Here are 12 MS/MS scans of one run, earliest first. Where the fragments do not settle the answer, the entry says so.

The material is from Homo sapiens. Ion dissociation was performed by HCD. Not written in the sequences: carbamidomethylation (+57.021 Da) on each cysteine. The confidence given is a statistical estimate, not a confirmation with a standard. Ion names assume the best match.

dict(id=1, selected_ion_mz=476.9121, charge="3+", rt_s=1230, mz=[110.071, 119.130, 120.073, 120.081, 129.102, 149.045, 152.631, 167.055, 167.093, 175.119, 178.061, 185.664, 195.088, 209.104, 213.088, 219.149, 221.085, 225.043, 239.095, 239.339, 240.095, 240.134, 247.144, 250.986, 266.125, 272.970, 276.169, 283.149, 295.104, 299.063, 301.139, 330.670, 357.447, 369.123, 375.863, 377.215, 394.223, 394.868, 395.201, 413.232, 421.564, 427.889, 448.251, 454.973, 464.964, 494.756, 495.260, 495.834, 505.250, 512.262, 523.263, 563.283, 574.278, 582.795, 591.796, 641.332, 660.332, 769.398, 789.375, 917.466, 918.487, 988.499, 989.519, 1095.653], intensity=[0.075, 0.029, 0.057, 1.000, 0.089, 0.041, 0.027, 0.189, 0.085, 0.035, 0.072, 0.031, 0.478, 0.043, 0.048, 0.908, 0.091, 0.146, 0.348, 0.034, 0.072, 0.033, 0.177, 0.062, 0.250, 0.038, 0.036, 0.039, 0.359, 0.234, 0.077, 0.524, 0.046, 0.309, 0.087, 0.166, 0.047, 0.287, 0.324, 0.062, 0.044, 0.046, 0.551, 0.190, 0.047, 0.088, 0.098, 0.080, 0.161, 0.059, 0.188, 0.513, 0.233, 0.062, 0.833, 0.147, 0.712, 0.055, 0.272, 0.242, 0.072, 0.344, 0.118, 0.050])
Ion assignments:
110.071 → immonium H
120.081 → immonium F
167.093 → internal-GH-CO
195.088 → internal-GH
209.104 → internal-HA
219.149 → a2+
247.144 → b2+
266.125 → internal-GHA
276.169 → a3+
330.670 → y5++
375.863 → y9+++
394.223 → internal-GHAK
394.868 → y10+++
395.201 → y10+++ isotope
427.889 → y11+++
494.756 → y8++
495.260 → y8++ isotope
512.262 → b5+
563.283 → y9++
582.795 → y10-H2O++
591.796 → y10++
641.332 → y11++
660.332 → y5+
769.398 → b7+
789.375 → y6+
917.466 → y7+
988.499 → y8+
Putative IDs: {"FVGHAKQ(+0.98)RIQED": "98%"}
Mods: deamidation on Q7 | Molecular formula: C62H97N19O20 | Mass error: -0.9 ppm | Bonds covered: 7 of 11

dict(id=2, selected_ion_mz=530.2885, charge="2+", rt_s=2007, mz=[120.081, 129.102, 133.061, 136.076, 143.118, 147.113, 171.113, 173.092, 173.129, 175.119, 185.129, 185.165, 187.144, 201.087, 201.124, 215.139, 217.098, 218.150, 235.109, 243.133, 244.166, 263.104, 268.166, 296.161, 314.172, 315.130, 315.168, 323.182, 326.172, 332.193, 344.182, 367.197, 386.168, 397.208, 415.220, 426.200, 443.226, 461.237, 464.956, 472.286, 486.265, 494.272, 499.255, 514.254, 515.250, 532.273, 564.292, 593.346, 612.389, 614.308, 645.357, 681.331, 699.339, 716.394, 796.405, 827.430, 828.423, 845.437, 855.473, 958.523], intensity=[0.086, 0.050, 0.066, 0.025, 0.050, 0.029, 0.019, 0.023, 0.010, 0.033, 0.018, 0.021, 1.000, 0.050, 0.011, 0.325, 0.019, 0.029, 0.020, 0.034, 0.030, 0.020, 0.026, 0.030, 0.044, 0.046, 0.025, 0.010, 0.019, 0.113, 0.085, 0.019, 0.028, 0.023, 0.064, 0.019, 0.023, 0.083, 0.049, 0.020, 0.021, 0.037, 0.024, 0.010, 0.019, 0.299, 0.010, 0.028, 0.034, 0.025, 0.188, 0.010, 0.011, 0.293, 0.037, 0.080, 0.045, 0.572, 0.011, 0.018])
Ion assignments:
129.102 → y1-H2O+
147.113 → y1+
173.092 → internal-EA-CO
185.129 → internal-AI
187.144 → a2+
201.087 → internal-EA
201.124 → y2-NH3+
215.139 → b2+
218.150 → y2+
243.133 → internal-LE
296.161 → internal-LEA-H2O
314.172 → internal-LEA
315.130 → internal-AEN
315.168 → y3-NH3+
323.182 → y6++
326.172 → b3-H2O+
332.193 → y3+
344.182 → b3+
386.168 → internal-AENA
397.208 → b4-H2O+
415.220 → b4+
443.226 → y4-H2O+
461.237 → y4+
515.250 → y5-NH3+
532.273 → y5+
645.357 → y6+
716.394 → y7+
827.430 → y8-H2O+
845.437 → y8+
958.523 → y9+
Putative IDs: {"TLEAIAENAK": "99%"}
Mods: none | Molecular formula: C45H78N12O17 | Mass error: +1.6 ppm | Bonds covered: 9 of 9

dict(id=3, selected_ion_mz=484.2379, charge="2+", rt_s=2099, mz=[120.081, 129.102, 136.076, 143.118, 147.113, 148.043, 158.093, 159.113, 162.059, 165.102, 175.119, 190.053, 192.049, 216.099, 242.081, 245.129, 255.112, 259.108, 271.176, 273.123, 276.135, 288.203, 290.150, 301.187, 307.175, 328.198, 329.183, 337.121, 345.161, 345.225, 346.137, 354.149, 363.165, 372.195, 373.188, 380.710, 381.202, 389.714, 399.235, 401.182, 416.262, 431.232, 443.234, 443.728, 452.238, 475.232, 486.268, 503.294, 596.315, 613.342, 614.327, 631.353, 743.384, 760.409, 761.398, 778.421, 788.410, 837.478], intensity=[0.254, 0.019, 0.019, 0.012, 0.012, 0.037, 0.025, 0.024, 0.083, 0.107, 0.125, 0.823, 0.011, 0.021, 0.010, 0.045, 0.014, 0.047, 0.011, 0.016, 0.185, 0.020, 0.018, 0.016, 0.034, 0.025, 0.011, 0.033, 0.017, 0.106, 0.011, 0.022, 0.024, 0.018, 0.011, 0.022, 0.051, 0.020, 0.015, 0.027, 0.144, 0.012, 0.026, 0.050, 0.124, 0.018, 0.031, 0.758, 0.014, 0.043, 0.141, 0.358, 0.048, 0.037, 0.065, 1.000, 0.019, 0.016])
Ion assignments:
120.081 → immonium F
158.093 → y1-NH3+
162.059 → a1+
175.119 → y1+
190.053 → b1+
216.099 → internal-QS
271.176 → y2-NH3+
273.123 → b2-CH4SO+
276.135 → internal-FQ
288.203 → y2+
307.175 → y6-H2O++
328.198 → y3-NH3+
329.183 → internal-SAGI
337.121 → b2+
345.225 → y3+
363.165 → internal-FQS
380.710 → y7-H2O++
381.202 → y7-NH3++
389.714 → y7++
399.235 → y4-NH3+
401.182 → b3-CH4SO+
416.262 → y4+
452.238 → p-CH4SO++
475.232 → p-H2O++
486.268 → y5-NH3+
503.294 → y5+
613.342 → y6-H2O+
614.327 → y6-NH3+
631.353 → y6+
760.409 → y7-H2O+
761.398 → y7-NH3+
778.421 → y7+
Putative IDs: {"(+42.01)-M(+15.99)FQSAGIR": "99%"}
Mods: acetylation on the N-terminus and oxidation on M1 | Molecular formula: C41H66N12O13S | Mass error: +2.0 ppm | Bonds covered: 7 of 7

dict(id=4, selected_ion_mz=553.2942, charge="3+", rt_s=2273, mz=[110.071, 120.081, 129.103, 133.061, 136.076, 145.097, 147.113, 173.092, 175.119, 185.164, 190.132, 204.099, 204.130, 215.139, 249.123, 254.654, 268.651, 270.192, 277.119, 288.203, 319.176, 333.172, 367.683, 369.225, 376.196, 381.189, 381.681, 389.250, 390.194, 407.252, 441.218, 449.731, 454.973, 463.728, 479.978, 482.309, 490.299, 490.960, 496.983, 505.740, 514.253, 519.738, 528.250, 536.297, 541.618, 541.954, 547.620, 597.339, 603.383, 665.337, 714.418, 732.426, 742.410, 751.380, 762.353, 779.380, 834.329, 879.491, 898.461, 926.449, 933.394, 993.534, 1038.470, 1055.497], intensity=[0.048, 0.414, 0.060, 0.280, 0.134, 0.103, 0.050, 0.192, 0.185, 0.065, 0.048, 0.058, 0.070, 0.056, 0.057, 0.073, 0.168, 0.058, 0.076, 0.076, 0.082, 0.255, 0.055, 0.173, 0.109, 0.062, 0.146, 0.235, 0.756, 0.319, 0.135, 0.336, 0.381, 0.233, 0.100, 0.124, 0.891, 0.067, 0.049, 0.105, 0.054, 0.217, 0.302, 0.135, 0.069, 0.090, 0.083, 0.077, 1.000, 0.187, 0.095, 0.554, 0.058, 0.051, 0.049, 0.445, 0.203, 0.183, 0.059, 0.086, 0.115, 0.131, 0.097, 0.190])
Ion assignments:
110.071 → immonium H
120.081 → immonium F
175.119 → y1+
204.130 → b3++
215.139 → internal-IT
249.123 → internal-FE-CO
268.651 → b4++
270.192 → b2+
277.119 → internal-FE
288.203 → y2+
333.172 → b5++
381.189 → b6-H2O++
381.681 → b6-NH3++
389.250 → y3+
390.194 → b6++
407.252 → b3+
463.728 → b7++
490.299 → y4+
519.738 → b8-NH3++
528.250 → b8++
536.297 → b4+
547.620 → p-NH3+++
603.383 → y5+
665.337 → b5+
714.418 → y6-H2O+
732.426 → y6+
751.380 → y12++
762.353 → b6-NH3+
779.380 → b6+
879.491 → y7+
926.449 → b7+
993.534 → y8+
1038.470 → b8-NH3+
1055.497 → b8+
Putative IDs: {"RLHEENFEITTLR": "99%"}
Mods: none | Molecular formula: C72H116N22O23 | Mass error: +1.4 ppm | Bonds covered: 12 of 12

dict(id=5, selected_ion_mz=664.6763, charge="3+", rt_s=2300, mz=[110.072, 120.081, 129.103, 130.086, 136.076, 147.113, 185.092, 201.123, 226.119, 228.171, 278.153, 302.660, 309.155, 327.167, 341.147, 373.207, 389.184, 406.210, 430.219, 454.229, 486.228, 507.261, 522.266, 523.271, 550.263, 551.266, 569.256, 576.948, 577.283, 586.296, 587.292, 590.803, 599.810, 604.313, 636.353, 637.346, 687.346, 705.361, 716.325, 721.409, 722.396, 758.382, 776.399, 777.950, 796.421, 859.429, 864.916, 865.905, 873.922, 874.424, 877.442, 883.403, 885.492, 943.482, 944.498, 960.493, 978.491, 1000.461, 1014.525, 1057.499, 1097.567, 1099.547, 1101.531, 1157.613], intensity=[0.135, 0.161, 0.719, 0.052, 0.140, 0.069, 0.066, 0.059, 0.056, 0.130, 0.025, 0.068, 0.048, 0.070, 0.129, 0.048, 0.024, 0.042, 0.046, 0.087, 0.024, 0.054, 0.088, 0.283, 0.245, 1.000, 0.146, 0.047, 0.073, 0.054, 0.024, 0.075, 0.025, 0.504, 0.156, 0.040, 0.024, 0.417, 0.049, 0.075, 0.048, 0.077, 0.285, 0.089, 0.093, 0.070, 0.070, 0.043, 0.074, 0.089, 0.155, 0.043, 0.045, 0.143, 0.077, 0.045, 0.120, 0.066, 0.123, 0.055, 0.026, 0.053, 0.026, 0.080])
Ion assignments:
120.081 → immonium F
129.103 → y1-H2O+
130.086 → y1-NH3+
147.113 → y1+
228.171 → b2+
278.153 → y2+
302.660 → y5++
309.155 → internal-PTQ-H2O
327.167 → internal-PTQ
341.147 → internal-PQD
389.184 → y3-NH3+
406.210 → y3+
430.219 → y8-H2O++
454.229 → internal-PQDI
507.261 → y4+
569.256 → internal-PQDID
586.296 → y5-H2O+
599.810 → b11-H2O++
604.313 → y5+
687.346 → y6-H2O+
705.361 → y6+
716.325 → internal-PQDIDF
758.382 → y7-H2O+
776.399 → y7+
796.421 → b7+
859.429 → y8-H2O+
873.922 → y16-H2O++
874.424 → y16-H2O++ isotope
877.442 → y8+
943.482 → b8+
978.491 → y9+
1014.525 → b9+
1097.567 → b10-H2O+
Putative IDs: {"VKPQDIDFATTATPTQMK": "99%"}
Mods: none | Molecular formula: C87H142N22O29S | Mass error: +1.9 ppm | Bonds covered: 12 of 17

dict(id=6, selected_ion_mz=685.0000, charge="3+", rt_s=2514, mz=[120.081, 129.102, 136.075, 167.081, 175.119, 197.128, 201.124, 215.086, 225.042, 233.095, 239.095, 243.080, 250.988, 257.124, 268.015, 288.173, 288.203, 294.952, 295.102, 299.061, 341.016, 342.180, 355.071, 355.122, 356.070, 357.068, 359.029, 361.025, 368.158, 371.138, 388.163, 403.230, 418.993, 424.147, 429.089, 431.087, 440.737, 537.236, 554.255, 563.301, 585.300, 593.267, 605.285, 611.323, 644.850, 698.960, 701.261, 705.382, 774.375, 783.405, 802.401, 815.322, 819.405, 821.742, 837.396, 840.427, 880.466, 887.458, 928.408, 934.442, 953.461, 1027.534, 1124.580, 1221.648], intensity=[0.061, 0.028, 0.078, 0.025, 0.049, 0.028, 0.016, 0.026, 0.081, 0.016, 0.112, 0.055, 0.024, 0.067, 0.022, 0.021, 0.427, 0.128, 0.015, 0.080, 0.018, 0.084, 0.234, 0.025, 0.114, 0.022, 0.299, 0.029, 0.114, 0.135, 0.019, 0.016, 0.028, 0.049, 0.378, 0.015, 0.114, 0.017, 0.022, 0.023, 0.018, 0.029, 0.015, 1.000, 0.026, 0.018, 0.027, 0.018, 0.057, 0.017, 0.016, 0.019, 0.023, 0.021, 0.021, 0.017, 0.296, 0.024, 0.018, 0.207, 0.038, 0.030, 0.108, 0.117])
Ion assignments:
120.081 → immonium F
175.119 → y1+
197.128 → internal-PV
201.124 → internal-SI
257.124 → internal-QQ
288.203 → y2+
342.180 → internal-PPF
403.230 → y3+
440.737 → y8++
585.300 → internal-PFPVSG
593.267 → internal-PVSGHD
611.323 → y11++
783.405 → y7+
880.466 → y8+
1027.534 → y9+
1124.580 → y10+
1221.648 → y11+
Putative IDs: {"(+42.01)-M(+15.99)QQWSIPPFPVSGHDIR": "90%"}
Mods: acetylation on the N-terminus and oxidation on M1 | Molecular formula: C93H137N25O26S | Mass error: -5.1 ppm | Bonds covered: 8 of 16

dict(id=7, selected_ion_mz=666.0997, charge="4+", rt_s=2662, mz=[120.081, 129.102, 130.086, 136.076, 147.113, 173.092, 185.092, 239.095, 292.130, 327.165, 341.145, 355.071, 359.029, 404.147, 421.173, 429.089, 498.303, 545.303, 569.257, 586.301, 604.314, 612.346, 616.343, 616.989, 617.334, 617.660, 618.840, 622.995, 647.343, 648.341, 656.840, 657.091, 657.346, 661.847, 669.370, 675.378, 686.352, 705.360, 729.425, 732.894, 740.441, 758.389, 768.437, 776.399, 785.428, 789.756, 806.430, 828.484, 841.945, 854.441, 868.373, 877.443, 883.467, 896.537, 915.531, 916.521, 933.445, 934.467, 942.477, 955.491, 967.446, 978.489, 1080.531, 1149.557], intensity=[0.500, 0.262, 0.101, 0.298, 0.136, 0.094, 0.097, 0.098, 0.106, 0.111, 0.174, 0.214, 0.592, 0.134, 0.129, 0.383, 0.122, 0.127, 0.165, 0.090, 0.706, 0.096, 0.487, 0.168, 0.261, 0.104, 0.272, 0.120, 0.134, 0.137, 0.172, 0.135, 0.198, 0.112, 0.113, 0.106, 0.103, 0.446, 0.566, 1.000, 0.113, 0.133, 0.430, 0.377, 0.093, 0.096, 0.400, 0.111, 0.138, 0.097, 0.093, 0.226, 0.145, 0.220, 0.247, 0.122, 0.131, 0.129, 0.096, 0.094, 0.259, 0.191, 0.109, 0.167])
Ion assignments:
120.081 → immonium F
129.102 → y1-H2O+
130.086 → y1-NH3+
147.113 → y1+
173.092 → internal-AT
327.165 → internal-PTQ
341.145 → internal-PQD
498.303 → b4+
569.257 → internal-PQDID
586.301 → y5-H2O+
604.314 → y5+
612.346 → b5+
618.840 → b11++
669.370 → b6+
675.378 → b12++
686.352 → b19+++
705.360 → y6+
732.894 → b13++
740.441 → a7+
758.389 → y7-H2O+
768.437 → b7+
776.399 → y7+
806.430 → b14++
841.945 → b15++
877.443 → y8+
883.467 → b16-H2O++
896.537 → b8+
934.467 → b17-NH3++
978.489 → y9+
Putative IDs: {"RDLLNGVKPQDIDFATTATPTQMK with an M+1 precursor": "90%"}
Mods: none | Molecular formula: C115H190N32O38S | Bonds covered: 15 of 23

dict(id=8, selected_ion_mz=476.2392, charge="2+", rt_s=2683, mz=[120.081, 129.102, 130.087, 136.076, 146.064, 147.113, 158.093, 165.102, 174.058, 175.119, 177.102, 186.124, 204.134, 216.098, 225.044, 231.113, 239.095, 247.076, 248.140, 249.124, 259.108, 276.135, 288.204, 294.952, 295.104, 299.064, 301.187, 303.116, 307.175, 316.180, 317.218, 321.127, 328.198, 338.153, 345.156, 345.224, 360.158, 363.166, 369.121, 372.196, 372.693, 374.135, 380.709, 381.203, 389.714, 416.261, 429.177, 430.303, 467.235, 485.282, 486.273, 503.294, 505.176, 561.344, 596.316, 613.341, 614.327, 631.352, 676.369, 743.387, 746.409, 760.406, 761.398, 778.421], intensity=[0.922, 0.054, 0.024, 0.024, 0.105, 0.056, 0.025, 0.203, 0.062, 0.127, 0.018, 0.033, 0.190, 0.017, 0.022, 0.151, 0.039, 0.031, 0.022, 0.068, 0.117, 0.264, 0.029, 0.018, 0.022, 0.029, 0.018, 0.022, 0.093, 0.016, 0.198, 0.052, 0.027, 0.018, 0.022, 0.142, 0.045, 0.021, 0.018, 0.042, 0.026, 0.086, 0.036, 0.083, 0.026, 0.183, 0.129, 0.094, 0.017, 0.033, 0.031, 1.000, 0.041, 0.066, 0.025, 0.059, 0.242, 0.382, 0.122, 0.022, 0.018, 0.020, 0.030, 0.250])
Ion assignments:
120.081 → immonium F
146.064 → a1+
158.093 → y1-NH3+
174.058 → b1+
175.119 → y1+
216.098 → internal-QS
248.140 → internal-FQ-CO
276.135 → internal-FQ
288.204 → y2+
303.116 → b2-H2O+
307.175 → y6-H2O++
316.180 → y6++
321.127 → b2+
328.198 → y3-NH3+
345.156 → internal-FQS-H2O
345.224 → y3+
363.166 → internal-FQS
380.709 → y7-H2O++
381.203 → y7-NH3++
389.714 → y7++
416.261 → y4+
467.235 → p-H2O++
485.282 → y5-H2O+
486.273 → y5-NH3+
503.294 → y5+
613.341 → y6-H2O+
614.327 → y6-NH3+
631.352 → y6+
760.406 → y7-H2O+
761.398 → y7-NH3+
778.421 → y7+
Putative IDs: {"(+42.01)-MFQSAGIR": "99%"}
Mods: acetylation on the N-terminus | Molecular formula: C41H66N12O12S | Mass error: -0.6 ppm | Bonds covered: 7 of 7

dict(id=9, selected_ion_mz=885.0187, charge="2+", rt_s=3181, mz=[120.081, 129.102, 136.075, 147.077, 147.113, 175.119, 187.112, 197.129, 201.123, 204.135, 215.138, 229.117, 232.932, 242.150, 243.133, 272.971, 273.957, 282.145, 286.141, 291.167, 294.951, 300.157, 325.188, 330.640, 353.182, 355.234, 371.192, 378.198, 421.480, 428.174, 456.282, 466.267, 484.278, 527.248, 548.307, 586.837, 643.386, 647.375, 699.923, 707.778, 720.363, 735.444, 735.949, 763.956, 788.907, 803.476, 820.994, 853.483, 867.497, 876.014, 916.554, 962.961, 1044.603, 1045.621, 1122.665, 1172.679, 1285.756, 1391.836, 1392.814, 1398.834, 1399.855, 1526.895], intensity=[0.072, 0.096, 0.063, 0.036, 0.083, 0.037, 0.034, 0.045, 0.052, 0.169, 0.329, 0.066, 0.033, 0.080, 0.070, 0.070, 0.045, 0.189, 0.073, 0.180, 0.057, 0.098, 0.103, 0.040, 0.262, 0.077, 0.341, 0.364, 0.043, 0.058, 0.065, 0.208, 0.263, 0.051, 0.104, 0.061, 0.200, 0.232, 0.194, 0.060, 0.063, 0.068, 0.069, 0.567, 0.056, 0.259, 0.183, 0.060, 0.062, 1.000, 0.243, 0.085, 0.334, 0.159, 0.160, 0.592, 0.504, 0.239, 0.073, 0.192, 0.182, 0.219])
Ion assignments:
129.102 → y1-H2O+
147.113 → y1+
204.135 → y2+
215.138 → a2+
243.133 → b2+
282.145 → internal-EIG-H2O
300.157 → internal-EIG
355.234 → internal-ILQ
763.956 → y13++
876.014 → p-H2O++
1526.895 → y13+
Putative IDs: {"LQ(+0.98)KILQQREEIGKGK": "60%", "anything else": "40%"}

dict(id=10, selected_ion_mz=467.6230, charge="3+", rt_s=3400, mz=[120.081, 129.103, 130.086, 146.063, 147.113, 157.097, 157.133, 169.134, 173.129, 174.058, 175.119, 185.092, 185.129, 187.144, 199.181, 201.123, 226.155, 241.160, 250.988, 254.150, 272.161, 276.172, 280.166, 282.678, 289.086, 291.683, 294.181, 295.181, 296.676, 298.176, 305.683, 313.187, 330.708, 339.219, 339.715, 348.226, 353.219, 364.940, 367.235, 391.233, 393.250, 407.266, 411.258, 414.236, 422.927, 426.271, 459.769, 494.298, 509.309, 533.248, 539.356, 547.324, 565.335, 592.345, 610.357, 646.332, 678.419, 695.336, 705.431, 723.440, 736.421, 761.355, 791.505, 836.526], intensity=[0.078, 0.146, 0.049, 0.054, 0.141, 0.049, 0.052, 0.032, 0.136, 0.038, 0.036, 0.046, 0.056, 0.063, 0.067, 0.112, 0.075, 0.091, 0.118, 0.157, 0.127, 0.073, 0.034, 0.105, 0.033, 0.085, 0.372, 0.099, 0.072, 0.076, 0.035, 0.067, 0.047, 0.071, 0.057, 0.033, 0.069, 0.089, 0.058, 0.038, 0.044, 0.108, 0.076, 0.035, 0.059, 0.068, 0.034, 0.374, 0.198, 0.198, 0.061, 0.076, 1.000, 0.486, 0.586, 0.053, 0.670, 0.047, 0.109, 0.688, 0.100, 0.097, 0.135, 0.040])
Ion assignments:
120.081 → immonium F
129.103 → y1-H2O+
130.086 → y1-NH3+
147.113 → y1+
157.097 → b3++
157.133 → internal-LA-CO
173.129 → internal-VT-CO
185.092 → b2+
185.129 → internal-LA
201.123 → internal-VT
226.155 → internal-PK
254.150 → internal-LAS-H2O
272.161 → internal-LAS
276.172 → y2-H2O+
280.166 → internal-PVT-H2O
294.181 → y2+
296.676 → b6-H2O++
298.176 → internal-PVT
305.683 → b6++
313.187 → b3+
330.708 → y6-H2O++
339.715 → y6++
353.219 → b7-H2O++
407.266 → y3+
411.258 → internal-PVTL
426.271 → internal-KPVT
494.298 → y4+
509.309 → b5+
547.324 → y5-H2O+
565.335 → y5+
592.345 → b6-H2O+
610.357 → b6+
678.419 → y6+
705.431 → b7-H2O+
723.440 → b7+
791.505 → y7+
836.526 → b8+
Putative IDs: {"SPKPVTLLASLFK": "99%"}
Mods: none | Molecular formula: C67H113N15O17 | Mass error: +2.3 ppm | Bonds covered: 10 of 12

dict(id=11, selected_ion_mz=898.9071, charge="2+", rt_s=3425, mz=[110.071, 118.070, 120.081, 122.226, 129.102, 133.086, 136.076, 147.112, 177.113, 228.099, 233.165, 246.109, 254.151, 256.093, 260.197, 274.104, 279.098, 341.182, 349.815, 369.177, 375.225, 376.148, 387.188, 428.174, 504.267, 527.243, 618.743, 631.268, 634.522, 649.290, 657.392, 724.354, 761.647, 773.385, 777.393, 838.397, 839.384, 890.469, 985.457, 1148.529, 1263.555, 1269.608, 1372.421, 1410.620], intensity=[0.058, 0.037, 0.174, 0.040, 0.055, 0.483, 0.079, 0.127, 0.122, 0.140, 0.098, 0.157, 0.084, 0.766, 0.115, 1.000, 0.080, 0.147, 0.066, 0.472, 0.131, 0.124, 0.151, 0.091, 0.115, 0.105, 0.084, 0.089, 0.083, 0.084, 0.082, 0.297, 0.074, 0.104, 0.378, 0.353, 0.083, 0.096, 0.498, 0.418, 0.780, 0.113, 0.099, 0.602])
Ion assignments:
120.081 → immonium F
129.102 → y1-H2O+
136.076 → immonium Y
147.112 → y1+
246.109 → a3+
256.093 → b3-H2O+
260.197 → y2+
274.104 → b3+
279.098 → internal-DY
369.177 → b4-H2O+
375.225 → y3+
387.188 → b4+
504.267 → y4+
631.268 → b6-H2O+
649.290 → b6+
724.354 → y6+
838.397 → y7+
985.457 → y8+
1148.529 → y9+
1263.555 → y10+
1410.620 → y11+
Putative IDs: {"DGTLFDYFNGYEDLK": "99%"}
Mods: none | Molecular formula: C83H113N17O28 | Mass error: +3.1 ppm | Bonds covered: 11 of 14

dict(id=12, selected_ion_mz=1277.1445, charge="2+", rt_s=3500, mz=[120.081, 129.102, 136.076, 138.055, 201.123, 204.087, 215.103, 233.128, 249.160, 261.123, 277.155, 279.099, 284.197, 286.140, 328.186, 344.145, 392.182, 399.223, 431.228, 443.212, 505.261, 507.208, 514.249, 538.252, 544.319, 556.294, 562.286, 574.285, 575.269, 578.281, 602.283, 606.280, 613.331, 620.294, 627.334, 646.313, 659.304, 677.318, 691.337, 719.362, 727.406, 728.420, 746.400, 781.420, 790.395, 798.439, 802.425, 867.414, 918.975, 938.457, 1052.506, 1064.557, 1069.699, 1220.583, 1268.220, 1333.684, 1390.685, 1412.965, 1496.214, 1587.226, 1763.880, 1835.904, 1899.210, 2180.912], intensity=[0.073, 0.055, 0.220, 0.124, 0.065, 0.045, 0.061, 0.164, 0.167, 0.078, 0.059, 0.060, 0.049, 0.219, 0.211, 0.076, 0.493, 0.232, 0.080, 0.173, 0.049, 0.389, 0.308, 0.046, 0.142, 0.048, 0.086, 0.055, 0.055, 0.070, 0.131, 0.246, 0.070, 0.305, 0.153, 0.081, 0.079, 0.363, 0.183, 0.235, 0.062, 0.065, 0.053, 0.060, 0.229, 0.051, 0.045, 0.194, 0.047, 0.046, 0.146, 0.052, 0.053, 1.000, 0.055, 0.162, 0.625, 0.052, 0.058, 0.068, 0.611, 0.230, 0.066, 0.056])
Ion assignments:
120.081 → immonium F
129.102 → y1-H2O+
136.076 → immonium Y
201.123 → internal-SL
215.103 → internal-DV
233.128 → internal-PY-CO
249.160 → a2+
261.123 → internal-PY
277.155 → b2+
279.099 → internal-YD
284.197 → internal-IGL
286.140 → internal-DVA
328.186 → internal-LDV
344.145 → internal-DLD
392.182 → b3+
399.223 → internal-LDVA
431.228 → internal-VAPY
443.212 → internal-DLDV
505.261 → b4+
507.208 → internal-YDLD
538.252 → y4+
602.283 → b5-H2O+
620.294 → b5+
719.362 → b6+
790.395 → b7+
867.414 → y7+
938.457 → y8+
1052.506 → y9+
1220.583 → y11+
1333.684 → b12+
1390.685 → y13+
1763.880 → y16+
Putative IDs: {"IYDLDVAPYIGLPANASLEEFDK": "99%"}
Mods: none | Molecular formula: C118H177N25O38 | Mass error: +2.3 ppm | Bonds covered: 12 of 22